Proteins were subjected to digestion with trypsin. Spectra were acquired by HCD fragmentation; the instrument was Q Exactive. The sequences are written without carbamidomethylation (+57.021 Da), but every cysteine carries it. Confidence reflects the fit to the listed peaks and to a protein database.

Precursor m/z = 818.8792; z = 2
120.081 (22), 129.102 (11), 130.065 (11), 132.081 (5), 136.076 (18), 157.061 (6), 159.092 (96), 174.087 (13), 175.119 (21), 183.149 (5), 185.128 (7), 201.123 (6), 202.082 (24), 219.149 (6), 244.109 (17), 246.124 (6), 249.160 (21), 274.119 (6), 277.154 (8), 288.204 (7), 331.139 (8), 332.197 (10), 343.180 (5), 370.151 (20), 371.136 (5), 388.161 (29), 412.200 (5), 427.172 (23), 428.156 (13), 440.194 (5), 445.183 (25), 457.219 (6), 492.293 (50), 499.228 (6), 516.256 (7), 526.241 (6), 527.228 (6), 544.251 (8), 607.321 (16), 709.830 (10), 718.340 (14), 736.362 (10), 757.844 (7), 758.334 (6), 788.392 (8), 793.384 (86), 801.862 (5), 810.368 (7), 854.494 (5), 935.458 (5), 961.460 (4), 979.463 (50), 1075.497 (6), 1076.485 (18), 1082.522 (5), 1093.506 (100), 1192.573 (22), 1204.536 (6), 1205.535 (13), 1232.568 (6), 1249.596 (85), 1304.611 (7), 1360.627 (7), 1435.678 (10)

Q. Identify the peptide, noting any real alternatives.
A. NSWGVNWGEDGFLR
Match probability: 0.99

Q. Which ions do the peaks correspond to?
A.
- 1093.506: y9
- 159.092: immonium W
- 793.384: y7
- 1249.596: y11
- 492.293: y4
- 979.463: y8
- 388.161: b3
- 445.183: b4
- 202.082: b2
- 427.172: b4-H2O
- 1192.573: y10
- 120.081: immonium F
- 175.119: y1
- 370.151: b3-H2O
- 1076.485: y9-NH3
- 244.109: internal WG
- 607.321: y5
- 718.340: y12(2+)
- 428.156: b4-NH3
- 174.087: a2
- 1435.678: y12
- 709.830: y12-NH3(2+)
- 736.362: y6
- 544.251: b5
- 331.139: internal SWG
- 516.256: a5
- 288.204: y2
- 810.368: prec-NH3(2+)
- 1075.497: y9-H2O
- 274.119: internal SW
- 527.228: b5-NH3
- 246.124: internal SW-CO
- 526.241: b5-H2O
- 457.219: internal WGVN
- 1232.568: y11-NH3
- 371.136: b3-NH3
- 961.460: y8-H2O

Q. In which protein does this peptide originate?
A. Uncharacterized protein (PSYICH_LOCUS13897, A0A9P0D9J3), residues 337 to 350.

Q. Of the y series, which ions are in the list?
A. y1, y2, y4, y5, y6, y7, y8, y9, y10, y11 and y12.

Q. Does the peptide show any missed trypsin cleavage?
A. No missed cleavages.

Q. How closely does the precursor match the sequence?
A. Calculated m/z: 818.8788; error: +0.5 ppm.